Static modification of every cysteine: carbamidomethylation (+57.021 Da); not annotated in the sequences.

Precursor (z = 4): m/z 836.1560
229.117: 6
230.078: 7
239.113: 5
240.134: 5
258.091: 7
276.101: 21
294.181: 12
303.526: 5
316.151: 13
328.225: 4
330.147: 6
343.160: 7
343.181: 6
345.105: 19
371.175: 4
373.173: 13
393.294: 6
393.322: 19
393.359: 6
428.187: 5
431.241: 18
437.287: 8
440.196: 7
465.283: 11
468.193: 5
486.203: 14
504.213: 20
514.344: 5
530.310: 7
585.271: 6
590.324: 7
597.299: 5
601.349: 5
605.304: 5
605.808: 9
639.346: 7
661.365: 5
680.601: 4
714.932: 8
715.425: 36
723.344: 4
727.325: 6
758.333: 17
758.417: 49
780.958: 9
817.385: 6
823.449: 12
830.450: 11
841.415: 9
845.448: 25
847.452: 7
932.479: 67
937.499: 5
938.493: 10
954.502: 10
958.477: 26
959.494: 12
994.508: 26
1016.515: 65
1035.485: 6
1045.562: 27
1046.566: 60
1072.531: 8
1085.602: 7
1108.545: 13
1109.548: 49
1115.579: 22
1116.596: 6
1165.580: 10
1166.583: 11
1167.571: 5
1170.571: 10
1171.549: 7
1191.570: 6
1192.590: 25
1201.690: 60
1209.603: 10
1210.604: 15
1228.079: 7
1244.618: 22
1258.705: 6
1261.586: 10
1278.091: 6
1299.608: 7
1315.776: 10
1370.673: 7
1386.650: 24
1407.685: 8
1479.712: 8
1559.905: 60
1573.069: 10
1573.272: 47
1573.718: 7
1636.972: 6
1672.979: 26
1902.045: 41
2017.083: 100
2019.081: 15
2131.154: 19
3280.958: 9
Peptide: MGSLDVPSTGSVNDFLKDAYEVGEDGKVHFK (0.90)
Mods: none
Backbone bonds with an ion: 12 of 30
Residues the ladder does not order: M1-S3, L4-D5, V6-A19, G26-K27, F30-K31
Labelled peaks:
* 1016.515 = y9
* 715.425 = y6
* 1115.579 = y10
* 1244.618 = y11
* 276.101 = b3
* 504.213 = b5
* 431.241 = y3
* 486.203 = b5-H2O
* 959.494 = y8
* 294.181 = y2
* 830.450 = y7
* 1407.685 = y12
* 530.310 = y4
* 258.091 = b3-H2O
* 585.271 = b6-H2O
* 371.175 = b4-H2O

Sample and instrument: Sample species: Schistosoma mansoni. Recorded for this sample: material: esophageal fragment; time: adult, 45 days after mouse infection. For digestion, trypsin was used.